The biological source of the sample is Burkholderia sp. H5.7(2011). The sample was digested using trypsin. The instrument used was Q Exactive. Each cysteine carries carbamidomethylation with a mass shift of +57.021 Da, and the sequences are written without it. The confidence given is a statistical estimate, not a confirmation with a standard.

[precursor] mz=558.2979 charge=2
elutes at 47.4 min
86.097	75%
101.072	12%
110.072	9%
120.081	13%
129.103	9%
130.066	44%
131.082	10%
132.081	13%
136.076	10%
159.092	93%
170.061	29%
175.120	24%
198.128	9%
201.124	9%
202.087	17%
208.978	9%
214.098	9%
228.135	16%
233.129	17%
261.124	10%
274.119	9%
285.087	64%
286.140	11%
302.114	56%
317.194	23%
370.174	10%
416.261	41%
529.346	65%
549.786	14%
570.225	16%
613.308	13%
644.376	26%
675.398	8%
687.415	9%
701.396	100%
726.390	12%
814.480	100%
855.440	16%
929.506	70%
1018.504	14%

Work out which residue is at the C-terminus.
Arginine (R)

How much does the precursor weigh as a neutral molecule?
1114.581 Da, which is the difference m/z − 1.00728 multiplied by 2.

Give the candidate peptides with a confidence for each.
WDLGDIVAAR
Match confidence: 99%
Next best: n/a

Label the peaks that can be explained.
701.396 -> y_7+, 814.480 -> y_8+, 159.092 -> imm. W, 86.097 -> imm. L/I, 929.506 -> y_9+, 529.346 -> y_5+, 302.114 -> b_2+, 416.261 -> y_4+, 644.376 -> y_6+, 175.120 -> y_1+, 317.194 -> y_3+, 549.786 -> prec-NH3++, 286.140 -> internal DLG, 274.119 -> a_2+

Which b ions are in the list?
b2.

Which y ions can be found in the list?
y1, y3, y4, y5, y6, y7, y8 and y9.

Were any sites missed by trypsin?
The peptide contains none.